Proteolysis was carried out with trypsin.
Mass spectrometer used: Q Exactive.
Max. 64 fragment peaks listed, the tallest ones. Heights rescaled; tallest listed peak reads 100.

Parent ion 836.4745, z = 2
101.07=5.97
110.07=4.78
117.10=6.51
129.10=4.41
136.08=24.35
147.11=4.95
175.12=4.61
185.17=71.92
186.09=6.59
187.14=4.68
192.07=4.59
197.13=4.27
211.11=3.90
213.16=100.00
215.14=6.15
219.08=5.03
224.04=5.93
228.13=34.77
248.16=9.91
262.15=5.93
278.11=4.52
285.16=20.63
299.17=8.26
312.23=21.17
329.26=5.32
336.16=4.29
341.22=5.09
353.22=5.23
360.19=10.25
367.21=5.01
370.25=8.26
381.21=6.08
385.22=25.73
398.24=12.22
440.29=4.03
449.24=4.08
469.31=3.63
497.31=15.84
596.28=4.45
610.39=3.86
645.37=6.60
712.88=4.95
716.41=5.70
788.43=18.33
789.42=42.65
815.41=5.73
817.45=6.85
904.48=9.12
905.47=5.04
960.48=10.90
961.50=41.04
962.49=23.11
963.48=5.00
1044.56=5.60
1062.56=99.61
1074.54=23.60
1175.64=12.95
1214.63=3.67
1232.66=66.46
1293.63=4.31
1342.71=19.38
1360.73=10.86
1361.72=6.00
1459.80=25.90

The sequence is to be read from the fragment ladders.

Charge 2+ and m/z 836.4745 put the neutral mass of the precursor at 1670.934 Da.

y ladder from the C-terminus, baseline water + proton = 19.018:
y1 147.11: +128.09 = K
y2 248.16: +101.05 = T
y3 385.22: +137.06 = H
y5 645.37: +260.15 = a gap that could be F + L/I
y6 716.41: +71.04 = A
y7 817.45: +101.04 = T
y8 904.48: +87.03 = S
y9 961.50: +57.02 = G
y10 1062.56: +101.06 = T
y11 1175.64: +113.08 = L/I
y12 1232.66: +57.02 = G
y13 1360.73: +128.07 = Q
y14 1459.80: +99.07 = V
Remaining mass between the last y ion and MH+: 212.14 = a gap that could be L/I + V

b ions: N-terminus first, starting mass one proton (1.007):
b2 213.16: +212.15 = a gap that could be L/I + V
b3 312.23: +99.07 = V
b4 440.29: +128.06 = Q
b5 497.31: +57.02 = G
b6 610.39: +113.08 = L/I

Together the steps give {212.15}VQGLTGSTA{260.15}HTK, with each open stretch written as its mass. L stands for leucine or isoleucine, which have the same mass.

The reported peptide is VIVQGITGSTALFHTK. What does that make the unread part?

212.15: VI, 212.152 by calculation
260.15: LF, 260.152 by calculation
Calculated mass 1670.936 Da; observed 1670.934 Da.

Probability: 99%
Peak labels: 147.11 [y1]; 248.16 [y2]; 385.22 [y3]; 645.37 [y5]; 716.41 [y6]; 817.45 [y7]; 904.48 [y8]; 961.50 [y9]; 1062.56 [y10]; 1175.64 [y11]; 1232.66 [y12]; 1360.73 [y13]; 1459.80 [y14]; 213.16 [b2]; 312.23 [b3]; 440.29 [b4]; 497.31 [b5]; 610.39 [b6]; 129.10 [y1-H2O]; 367.21 [y3-H2O]; 1044.56 [y10-H2O]; 1342.71 [y13-H2O]; 185.17 [a2]; 469.31 [a5]; 186.09 [int(QG)]; 187.14 [int(IT-CO)]; 197.13 [int(IT-H2O)]; 215.14 [int(IT)]; 228.13 [int(VQ)]; 285.16 [int(VQG)]; 299.17 [int(QGI)]; 341.22 [int(IVQ)]; 398.24 [int(IVQG)]; 101.07 [Q immonium]; 110.07 [H immonium]